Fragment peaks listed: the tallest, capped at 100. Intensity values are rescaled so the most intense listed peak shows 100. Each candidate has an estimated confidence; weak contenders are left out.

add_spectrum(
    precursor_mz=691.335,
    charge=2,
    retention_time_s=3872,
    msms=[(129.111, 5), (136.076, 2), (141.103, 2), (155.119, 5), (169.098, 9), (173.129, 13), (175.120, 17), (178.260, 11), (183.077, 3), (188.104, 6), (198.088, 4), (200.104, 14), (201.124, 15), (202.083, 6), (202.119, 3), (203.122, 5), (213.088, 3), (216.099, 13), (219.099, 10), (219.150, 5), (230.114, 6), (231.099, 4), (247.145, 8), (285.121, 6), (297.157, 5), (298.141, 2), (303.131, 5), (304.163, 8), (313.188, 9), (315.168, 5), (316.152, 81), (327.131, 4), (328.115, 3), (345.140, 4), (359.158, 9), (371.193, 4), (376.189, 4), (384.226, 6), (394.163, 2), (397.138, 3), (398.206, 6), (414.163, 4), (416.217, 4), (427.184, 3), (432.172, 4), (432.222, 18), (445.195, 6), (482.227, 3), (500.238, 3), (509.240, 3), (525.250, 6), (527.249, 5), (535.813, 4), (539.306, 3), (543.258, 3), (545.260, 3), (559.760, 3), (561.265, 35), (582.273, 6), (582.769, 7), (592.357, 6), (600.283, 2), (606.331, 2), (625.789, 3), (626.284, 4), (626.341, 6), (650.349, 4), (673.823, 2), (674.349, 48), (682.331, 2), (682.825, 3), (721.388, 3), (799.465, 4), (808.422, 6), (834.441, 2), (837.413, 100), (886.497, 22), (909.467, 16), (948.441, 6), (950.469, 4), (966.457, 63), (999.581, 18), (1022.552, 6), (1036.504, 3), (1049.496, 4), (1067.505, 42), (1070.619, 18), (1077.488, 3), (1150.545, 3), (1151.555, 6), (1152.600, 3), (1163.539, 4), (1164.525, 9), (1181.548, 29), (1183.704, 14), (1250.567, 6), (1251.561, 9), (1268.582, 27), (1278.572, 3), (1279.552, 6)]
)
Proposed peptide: LSNTEYLEQER
Reliability: 99%
Other possibilities: none found
Mods: none | Monoisotopic mass: 1380.6521 Da | Matched intensity: 60% | Cleavages seen: 10 of 10 | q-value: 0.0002 | Protein match: Probable amino acid ABC transporter, substrate-binding protein (RHE_CH01465, Q2KA68) | Measured neutral mass: 1380.655 Da | Order not fixed by the main ion series: none
Marked peaks: y1+ (175.120) | y2+ (304.163) | y3+ (432.222) | y4+ (561.265) | y5+ (674.349) | y6+ (837.413) | y7+ (966.457) | y8+ (1067.505) | y9+ (1181.548) | y10+ (1268.582) | b2+ (201.124) | b3+ (315.168) | b4+ (416.217) | b5+ (545.260) | y4-H2O+ (543.258) | y7-H2O+ (948.441) | y8-H2O+ (1049.496) | y8-H2O++ (525.250) | y9-H2O+ (1163.539) | y9-NH3+ (1164.525) | y9-H2O++ (582.273) | y9-NH3++ (582.769) | y10-H2O+ (1250.567) | y10-NH3+ (1251.561) | y10-H2O++ (625.789) | y10-NH3++ (626.284) | b3-H2O+ (297.157) | b3-NH3+ (298.141) | b4-H2O+ (398.206) | b5-H2O+ (527.249) | a2+ (173.129) | precursor-H2O++ (682.331) | precursor-NH3++ (682.825) | internal NT-CO (188.104) | internal NT-H2O (198.088) | internal SN (202.083) | internal TE-H2O (213.088) | internal NT (216.099) | internal TE (231.099) | internal SNT-H2O (285.121) | internal SNT (303.131) | internal NTE-H2O (327.131) | internal NTE (345.140) | internal LEQ (371.193) | internal TEY (394.163) | internal SNTE (432.172) | internal LEQE (500.238) | immonium Y (136.076)

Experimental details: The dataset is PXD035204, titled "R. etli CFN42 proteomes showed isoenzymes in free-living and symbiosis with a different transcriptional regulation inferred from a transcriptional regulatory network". The sample is from Rhizobium etli CFN 42. Sample details: strain: CFN42; material: bacteroids from root nodules; setting: symbiosis with Phaseolus vulgaris; time: 18 days post-inoculation. Peptides were produced with trypsin as the protease. Precursors were fragmented using HCD; instrument: LTQ.